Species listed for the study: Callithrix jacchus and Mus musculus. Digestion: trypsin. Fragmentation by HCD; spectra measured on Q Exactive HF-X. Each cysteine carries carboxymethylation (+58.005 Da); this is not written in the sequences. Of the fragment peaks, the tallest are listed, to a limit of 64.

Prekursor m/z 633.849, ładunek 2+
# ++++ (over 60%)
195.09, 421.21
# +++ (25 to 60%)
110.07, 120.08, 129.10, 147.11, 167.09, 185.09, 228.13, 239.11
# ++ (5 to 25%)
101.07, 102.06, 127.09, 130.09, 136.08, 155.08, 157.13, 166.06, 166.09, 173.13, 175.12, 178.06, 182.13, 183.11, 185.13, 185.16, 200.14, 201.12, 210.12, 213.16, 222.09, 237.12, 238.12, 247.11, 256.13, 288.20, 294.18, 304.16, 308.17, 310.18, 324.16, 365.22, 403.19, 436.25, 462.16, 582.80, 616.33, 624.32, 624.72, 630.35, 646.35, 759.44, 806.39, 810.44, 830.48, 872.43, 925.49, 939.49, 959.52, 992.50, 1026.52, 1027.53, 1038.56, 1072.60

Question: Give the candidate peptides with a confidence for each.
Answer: GHLESIVENIR
P(correct): 0.90

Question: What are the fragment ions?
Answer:
m/z 175.12: y1
m/z 288.20: y2
m/z 630.35: y5
m/z 830.48: y7
m/z 959.52: y8
m/z 1072.60: y9
m/z 195.09: b2
m/z 308.17: b3
m/z 167.09: a2
m/z 102.06: immonium E
m/z 110.07: immonium H

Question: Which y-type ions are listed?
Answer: y1, y2, y5, y7, y8 and y9.

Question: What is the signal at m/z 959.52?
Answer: For m/z 959.52, the assignment is y8: the last 8 residues (ESIVENIR), charge 1+.

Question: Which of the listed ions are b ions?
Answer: b2 and b3.

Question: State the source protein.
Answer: ATP-dependent 6-phosphofructokinase (PFKL, F7HBT1, Callithrix jacchus), residues 475 to 485.